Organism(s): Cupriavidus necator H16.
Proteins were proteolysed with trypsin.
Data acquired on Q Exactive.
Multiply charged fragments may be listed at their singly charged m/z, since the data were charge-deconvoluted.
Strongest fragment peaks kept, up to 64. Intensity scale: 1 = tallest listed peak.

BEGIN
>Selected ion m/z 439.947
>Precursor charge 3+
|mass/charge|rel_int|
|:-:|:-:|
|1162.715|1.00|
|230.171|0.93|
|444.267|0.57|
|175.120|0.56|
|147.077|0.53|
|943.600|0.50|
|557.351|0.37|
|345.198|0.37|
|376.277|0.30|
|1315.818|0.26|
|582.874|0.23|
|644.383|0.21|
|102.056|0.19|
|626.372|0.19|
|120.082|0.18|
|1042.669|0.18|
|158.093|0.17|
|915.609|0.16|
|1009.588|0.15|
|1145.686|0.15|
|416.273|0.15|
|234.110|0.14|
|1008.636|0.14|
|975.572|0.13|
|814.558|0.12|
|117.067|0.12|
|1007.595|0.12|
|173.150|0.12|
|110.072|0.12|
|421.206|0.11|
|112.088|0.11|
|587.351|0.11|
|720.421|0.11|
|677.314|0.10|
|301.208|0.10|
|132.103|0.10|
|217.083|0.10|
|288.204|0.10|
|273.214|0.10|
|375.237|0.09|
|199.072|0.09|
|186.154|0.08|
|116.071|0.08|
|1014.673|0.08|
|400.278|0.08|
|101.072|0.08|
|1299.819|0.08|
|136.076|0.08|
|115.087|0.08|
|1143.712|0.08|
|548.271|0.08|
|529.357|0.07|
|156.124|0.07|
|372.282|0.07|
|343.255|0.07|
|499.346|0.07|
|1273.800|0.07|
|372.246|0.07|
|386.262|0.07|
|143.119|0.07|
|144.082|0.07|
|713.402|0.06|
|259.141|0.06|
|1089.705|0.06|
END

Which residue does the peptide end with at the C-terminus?
Arginine, R.

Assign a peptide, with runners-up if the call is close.
[TMT6plex]-IK[TMT6plex]NEVTR, probability 0.95

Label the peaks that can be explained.
immonium E at 102.056 | immonium R-NH3 at 112.088 | y1-NH3+ at 158.093 | y1+ at 175.120 | cleaved tag at 230.171 | y2-NH3+ at 259.141 | b1+ at 343.255 | y3+ at 375.237 | b3+ at 814.558 | a4+ at 915.609 | b4+ at 943.600 | a5+ at 1014.673 | b5+ at 1042.669 | b6+ at 1143.712

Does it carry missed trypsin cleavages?
1, after K2.

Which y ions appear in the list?
y1 and y3.

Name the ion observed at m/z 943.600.
Ion b4+ is the peak at m/z 943.600: the first 4 residues (IKNE), charge 1+.